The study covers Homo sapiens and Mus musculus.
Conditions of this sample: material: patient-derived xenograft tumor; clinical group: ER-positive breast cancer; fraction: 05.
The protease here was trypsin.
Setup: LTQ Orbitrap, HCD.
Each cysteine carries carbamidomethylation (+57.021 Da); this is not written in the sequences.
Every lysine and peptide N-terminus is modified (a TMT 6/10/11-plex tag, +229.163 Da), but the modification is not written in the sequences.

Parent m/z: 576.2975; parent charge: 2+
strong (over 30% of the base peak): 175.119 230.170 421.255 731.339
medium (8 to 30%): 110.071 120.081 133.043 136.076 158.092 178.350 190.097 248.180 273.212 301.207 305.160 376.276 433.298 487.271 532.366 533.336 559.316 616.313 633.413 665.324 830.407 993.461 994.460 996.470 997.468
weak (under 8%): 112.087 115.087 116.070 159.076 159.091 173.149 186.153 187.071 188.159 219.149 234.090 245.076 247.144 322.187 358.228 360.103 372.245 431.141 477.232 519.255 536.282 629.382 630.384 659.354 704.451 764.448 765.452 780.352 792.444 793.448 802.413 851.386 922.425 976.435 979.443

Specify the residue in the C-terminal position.
It is arginine (R).

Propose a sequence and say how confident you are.
#1 AADEDVFR 0.99

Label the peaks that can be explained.
imm. R-NH3 at 112.087 | imm. F at 120.081 | y1-NH3 at 158.092 | internal-AD-CO at 159.076 | y1 at 175.119 | internal-AD at 187.071 | internal-VF-CO at 219.149 | whole tag at 230.170 | internal-DE at 245.076 | internal-VF at 247.144 | a1 at 273.212 | b1 at 301.207 | y2-NH3 at 305.160 | y2 at 322.187 | internal-DED at 360.103 | b2 at 372.245 | y3 at 421.255 | internal-ADED at 431.141 | b3 at 487.271 | y4-NH3 at 519.255 | y4 at 536.282 | b4 at 616.313 | y5 at 665.324 | b5 at 731.339 | y6 at 780.352 | a6 at 802.413 | b6 at 830.407 | y7 at 851.386